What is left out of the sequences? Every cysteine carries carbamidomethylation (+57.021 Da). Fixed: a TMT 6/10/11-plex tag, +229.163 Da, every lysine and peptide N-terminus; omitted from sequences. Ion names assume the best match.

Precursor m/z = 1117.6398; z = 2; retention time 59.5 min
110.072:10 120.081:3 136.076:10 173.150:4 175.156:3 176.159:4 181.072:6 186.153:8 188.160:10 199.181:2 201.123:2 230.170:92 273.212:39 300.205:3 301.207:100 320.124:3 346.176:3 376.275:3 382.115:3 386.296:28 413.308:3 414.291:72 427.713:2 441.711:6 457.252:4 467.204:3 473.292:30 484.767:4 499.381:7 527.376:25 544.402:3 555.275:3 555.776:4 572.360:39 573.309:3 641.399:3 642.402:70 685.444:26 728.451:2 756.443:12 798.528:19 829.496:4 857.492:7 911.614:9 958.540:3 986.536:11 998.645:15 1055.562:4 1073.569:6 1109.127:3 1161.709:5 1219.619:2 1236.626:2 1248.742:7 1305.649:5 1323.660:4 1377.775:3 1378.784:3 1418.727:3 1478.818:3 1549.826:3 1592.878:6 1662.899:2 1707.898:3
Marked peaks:
m/z 376.275: y1 +K
m/z 473.292: y2 +D[Dehydrated]
m/z 572.360: y3 +V
m/z 685.444: y4 +I
m/z 798.528: y5 +L
m/z 911.614: y6 +L
m/z 998.645: y7 +S
m/z 1161.709: y8 +Y
m/z 1248.742: y9 +S
m/z 1377.775: y10 +E
m/z 1478.818: y11 +T
m/z 1592.878: y12 +N
m/z 1707.898: y13 +D
m/z 301.207: b1 +A
m/z 414.291: b2 +I
m/z 527.376: b3 +I
m/z 642.402: b4 +D
m/z 756.443: b5 +N
m/z 857.492: b6 +T
m/z 986.536: b7 +E
m/z 1073.569: b8 +S
m/z 1236.626: b9 +Y
m/z 1323.660: b10 +S
m/z 1549.826: b12 +LL
m/z 958.540: y15-H2O²⁺
m/z 1055.562: b8-H2O
m/z 1305.649: b10-H2O
m/z 1418.727: b11-H2O
m/z 273.212: a1
m/z 386.296: a2
m/z 499.381: a3
m/z 728.451: a5
m/z 829.496: a6
m/z 1109.127: parent-NH3²⁺
m/z 201.123: internal SL
m/z 136.076: Y immonium
m/z 230.170: intact tag
m/z 1378.784: y10 iso1
Top candidate: AIIDNTESYSLLIVD[Dehydrated]K - 0.90
Elemental formula: C96[13C]8H170N20[15N]2O31; Share of listed intensity explained: 87%; Taxon: Mus musculus; Precursor neutral mass: 2233.265 Da

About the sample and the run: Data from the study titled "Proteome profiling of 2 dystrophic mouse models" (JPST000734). organism=Mus musculus. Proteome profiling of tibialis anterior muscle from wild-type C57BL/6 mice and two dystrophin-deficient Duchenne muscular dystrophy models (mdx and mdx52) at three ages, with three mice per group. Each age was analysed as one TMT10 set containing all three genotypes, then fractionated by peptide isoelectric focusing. Conditions of this sample: strain: C57BL/6 background; material: tibialis anterior muscle; health: mixed: healthy and Duchenne muscular dystrophy models; time: 16 weeks of age; multiplexed genotypes: wild type, mdx, mdx52 (3 mice each); fraction: IEF fraction 19. Enzyme used for proteolysis: trypsin. MS2 spectra: HCD, acquired on Q Exactive.